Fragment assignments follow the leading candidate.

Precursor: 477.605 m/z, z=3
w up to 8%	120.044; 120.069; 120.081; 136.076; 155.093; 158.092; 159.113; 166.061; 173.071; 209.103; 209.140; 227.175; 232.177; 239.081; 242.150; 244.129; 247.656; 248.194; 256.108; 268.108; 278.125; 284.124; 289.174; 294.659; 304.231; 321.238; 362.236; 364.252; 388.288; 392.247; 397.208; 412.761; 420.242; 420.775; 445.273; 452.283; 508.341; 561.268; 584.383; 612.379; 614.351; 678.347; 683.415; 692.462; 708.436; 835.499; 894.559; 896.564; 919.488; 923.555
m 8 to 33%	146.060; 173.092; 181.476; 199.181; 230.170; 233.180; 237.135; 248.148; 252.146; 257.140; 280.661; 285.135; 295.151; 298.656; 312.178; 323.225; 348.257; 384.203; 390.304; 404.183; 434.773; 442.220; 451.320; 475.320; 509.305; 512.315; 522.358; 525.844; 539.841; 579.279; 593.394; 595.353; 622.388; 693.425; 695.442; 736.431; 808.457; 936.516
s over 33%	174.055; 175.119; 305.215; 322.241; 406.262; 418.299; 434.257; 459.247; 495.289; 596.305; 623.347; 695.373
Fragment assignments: y1+ +R 175.12, y2+ +H 312.18, y3+ +F 459.25, y4+ +H 596.31, y4++ 298.66, y5+ +V 695.37, y6+ +I 808.46, y7+ +Q 936.52, b1+ +(tmtpro)-W(kyn) 495.29, b2+ +Q 623.35, b3+ +I 736.43, b4+ +V 835.50, y1-NH3+ 158.09, y2-NH3+ 295.15, y3-NH3+ 442.22, y4-NH3+ 579.28, y5-NH3+ 678.35, y7-NH3+ 919.49, a2+ 595.35, a3+ 708.44, int VHF 384.20, immonium F 120.08, whole tag 305.22
Top candidate: (tmtpro)-W(kyn)QIVHFHR (0.90)
Mods: a TMTpro tag on the N-terminus and oxidation to kynurenine on W1; Bonds covered: 7 of 7; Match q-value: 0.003; Order not fixed by the main ion series: none

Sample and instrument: Species listed for the study: Homo sapiens and Mus musculus. Conditions of this sample: run type: fraction series; material: hippocampus; tmt channels: wild type and Crbn knockout mice (4 each); fraction: 14. The protein sample was treated with trypsin for digestion. Instrument and fragmentation method: Orbitrap Eclipse, HCD.